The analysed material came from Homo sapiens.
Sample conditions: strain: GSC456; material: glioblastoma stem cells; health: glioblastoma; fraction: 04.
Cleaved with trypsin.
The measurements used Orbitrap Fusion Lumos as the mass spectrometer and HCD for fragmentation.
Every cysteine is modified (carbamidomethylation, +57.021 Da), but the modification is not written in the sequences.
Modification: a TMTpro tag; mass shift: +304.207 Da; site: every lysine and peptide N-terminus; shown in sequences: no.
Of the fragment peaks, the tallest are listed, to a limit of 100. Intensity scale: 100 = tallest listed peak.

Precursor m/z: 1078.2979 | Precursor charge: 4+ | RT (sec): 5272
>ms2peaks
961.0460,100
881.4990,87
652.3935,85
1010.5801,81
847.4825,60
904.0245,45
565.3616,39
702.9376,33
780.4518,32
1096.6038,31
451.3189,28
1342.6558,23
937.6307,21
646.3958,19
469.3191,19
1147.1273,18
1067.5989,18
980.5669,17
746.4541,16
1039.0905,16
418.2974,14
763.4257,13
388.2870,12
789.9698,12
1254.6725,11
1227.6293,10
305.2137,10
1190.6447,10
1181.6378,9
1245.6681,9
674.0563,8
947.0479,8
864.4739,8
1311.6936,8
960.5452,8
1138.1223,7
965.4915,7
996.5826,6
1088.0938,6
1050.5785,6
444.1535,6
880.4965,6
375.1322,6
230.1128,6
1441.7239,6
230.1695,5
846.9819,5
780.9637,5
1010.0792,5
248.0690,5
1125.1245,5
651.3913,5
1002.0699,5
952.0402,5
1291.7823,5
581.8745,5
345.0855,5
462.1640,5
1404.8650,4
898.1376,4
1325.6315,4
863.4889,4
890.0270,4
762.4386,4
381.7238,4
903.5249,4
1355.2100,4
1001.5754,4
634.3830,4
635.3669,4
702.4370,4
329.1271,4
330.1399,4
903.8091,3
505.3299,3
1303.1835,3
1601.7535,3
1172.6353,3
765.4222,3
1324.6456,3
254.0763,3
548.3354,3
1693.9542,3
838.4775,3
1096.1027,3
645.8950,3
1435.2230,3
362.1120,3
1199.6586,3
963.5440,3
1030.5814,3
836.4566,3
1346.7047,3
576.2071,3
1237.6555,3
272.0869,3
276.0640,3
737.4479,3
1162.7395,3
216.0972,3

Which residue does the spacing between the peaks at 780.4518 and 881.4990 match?
Difference 101.0472, in line with threonine (T) (residue mass 101.0477).

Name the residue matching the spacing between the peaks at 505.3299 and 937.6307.
It works out to 432.3008, which fits lysine (K) with a TMTpro tag (residue mass 432.3021).

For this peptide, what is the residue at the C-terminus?
Lysine (K).

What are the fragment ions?
internal SQ = 216.0972, internal TQ = 230.1128, internal SC = 248.0690, internal DC = 276.0640, cleaved tag = 305.2137, internal SQN = 330.1399, internal NSC = 362.1120, internal CVD = 375.1322, y4-H2O^2 = 381.7238, b1 = 418.2974, y1 = 451.3189, internal SCVD = 462.1640, b3^2 = 469.3191, b2 = 505.3299, y2-NH3 = 548.3354, y2 = 565.3616, b5^2 = 581.8745, y3-H2O = 634.3830, y3-NH3 = 635.3669, b6^2 = 646.3958, y3 = 652.3935, b7^2 = 702.9376, b8-H2O^2 = 737.4479, b8^2 = 746.4541, y4-H2O = 762.4386, y4-NH3 = 763.4257, y4 = 780.4518, b9-H2O^2 = 780.9637, b9^2 = 789.9698, b10-H2O^2 = 838.4775, b10^2 = 847.4825, y5-H2O = 863.4889, y5-NH3 = 864.4739, y5 = 881.4990, b11^2 = 904.0245, b3 = 937.6307, b12-H2O^2 = 952.0402, b12^2 = 961.0460, y6-NH3 = 963.5440, y6 = 980.5669, b13-H2O^2 = 1001.5754, b13-NH3^2 = 1002.0699, b13^2 = 1010.5801, b14-NH3^2 = 1030.5814, b14^2 = 1039.0905, y7-NH3 = 1050.5785, y7 = 1067.5989, b15-NH3^2 = 1088.0938, b15^2 = 1096.6038, b16-H2O^2 = 1138.1223, b16^2 = 1147.1273, b5 = 1162.7395, b17-H2O^2 = 1181.6378, b17^2 = 1190.6447, y8 = 1227.6293, b18-H2O^2 = 1245.6681, b18^2 = 1254.6725, b6 = 1291.7823, b19-NH3^2 = 1303.1835, b19^2 = 1311.6936, y9-H2O = 1324.6456, y9-NH3 = 1325.6315, y9 = 1342.6558, b20-NH3^2 = 1346.7047, b20^2 = 1355.2100, b7 = 1404.8650, b21^2 = 1435.2230, y10 = 1441.7239, y11 = 1601.7535, b10 = 1693.9542

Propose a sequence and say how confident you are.
ISKPQELSSDLNVGDTSQNSCVDCSVTQSNK, 0.99

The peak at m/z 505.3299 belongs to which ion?
Identity of m/z 505.3299: b2 - the first 2 residues (IS), charge 1+.

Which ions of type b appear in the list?
b1, b2, b3, b5, b6, b7, b8, b9, b10, b11, b12, b13, b14, b15, b16, b17, b18, b19, b20 and b21.